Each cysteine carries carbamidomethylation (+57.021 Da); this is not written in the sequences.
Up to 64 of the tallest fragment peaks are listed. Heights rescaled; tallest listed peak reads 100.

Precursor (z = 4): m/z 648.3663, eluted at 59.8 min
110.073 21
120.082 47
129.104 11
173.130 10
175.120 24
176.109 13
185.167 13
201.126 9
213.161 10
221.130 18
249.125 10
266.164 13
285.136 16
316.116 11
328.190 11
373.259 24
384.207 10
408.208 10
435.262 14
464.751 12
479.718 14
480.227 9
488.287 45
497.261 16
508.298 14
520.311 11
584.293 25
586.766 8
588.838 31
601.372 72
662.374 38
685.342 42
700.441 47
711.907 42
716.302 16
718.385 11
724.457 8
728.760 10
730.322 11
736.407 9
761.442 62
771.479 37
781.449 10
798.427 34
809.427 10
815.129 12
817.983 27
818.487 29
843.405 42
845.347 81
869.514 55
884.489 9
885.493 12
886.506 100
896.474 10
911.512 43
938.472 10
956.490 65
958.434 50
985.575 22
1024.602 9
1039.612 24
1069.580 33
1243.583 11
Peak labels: y1 at 175.120, y4 at 497.261, y5 at 584.293, y6 at 685.342, y7 at 798.427, y8 at 911.512, y9 at 1039.612, y9++ at 520.311, y10++ at 588.838, y11++ at 662.374, y12++ at 711.907, y13++ at 761.442, y14++ at 817.983, y19+++ at 728.760, y21+++ at 781.449, y22+++ at 815.129, b2 at 249.125, b7 at 730.322, b8 at 843.405, b9 at 956.490, b10 at 1069.580, b9-H2O at 938.472, a2 at 221.130, IV-CO internal at 185.167, IV internal at 213.161, HK internal at 266.164, FH internal at 285.136, VFH internal at 384.207, Imm-H at 110.073, Imm-F at 120.082, y14++ iso1 at 818.487
Best hit: FTGTHADLLIVVFHKIITSGHQR
How sure: very strong, 99%
Modified residues: none | Theoretical neutral mass: 2589.4180 Da | Matched intensity: 51% | Bond coverage: 17 of 22 | Stretches of unproven order: G3-T4, H5-D7, G20-Q22

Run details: Derived from Homo sapiens. Fragment ions were generated by HCD.